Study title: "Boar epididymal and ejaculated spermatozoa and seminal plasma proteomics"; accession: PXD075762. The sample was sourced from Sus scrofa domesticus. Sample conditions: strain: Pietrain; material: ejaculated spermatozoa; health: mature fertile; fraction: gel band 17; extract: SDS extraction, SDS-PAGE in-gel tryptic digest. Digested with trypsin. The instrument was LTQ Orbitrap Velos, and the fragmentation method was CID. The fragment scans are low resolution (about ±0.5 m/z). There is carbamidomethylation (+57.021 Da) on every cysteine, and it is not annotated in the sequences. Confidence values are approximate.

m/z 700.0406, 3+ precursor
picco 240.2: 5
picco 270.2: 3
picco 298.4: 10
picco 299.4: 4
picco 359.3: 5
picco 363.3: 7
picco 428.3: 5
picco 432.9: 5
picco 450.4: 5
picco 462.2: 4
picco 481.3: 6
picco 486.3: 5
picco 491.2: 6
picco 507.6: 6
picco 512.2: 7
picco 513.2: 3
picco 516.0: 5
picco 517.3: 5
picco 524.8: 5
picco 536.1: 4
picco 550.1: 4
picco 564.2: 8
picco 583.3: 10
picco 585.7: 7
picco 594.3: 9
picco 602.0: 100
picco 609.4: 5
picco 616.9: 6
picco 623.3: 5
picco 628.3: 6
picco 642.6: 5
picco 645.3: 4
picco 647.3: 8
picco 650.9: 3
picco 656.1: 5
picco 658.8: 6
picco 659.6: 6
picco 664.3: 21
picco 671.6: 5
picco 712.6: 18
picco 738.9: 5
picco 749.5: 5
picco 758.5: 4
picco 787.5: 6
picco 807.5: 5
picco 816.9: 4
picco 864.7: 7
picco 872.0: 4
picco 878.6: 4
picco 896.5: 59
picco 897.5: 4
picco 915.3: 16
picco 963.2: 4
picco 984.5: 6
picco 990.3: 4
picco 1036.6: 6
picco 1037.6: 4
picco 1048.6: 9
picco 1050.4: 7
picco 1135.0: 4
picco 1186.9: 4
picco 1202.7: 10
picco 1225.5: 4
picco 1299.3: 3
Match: LRPTPFPSPGPSPALAFW[Dioxidation]K
ID confidence: weak, 40%
Close rivals: none of these [weak, 60%]
Measured neutral mass: 2097.100 Da
Fragment matches: y11++ = 602.0, b8 = 896.5, b6 = 712.6, y17++ = 915.3, y11 = 1202.7, y4 = 583.3, y9 = 1048.6, y3 = 512.2, y7 = 864.7, b4-H2O = 450.4, b8 13C = 897.5, b8-H2O = 878.6, b2 = 270.2, y3 13C = 513.2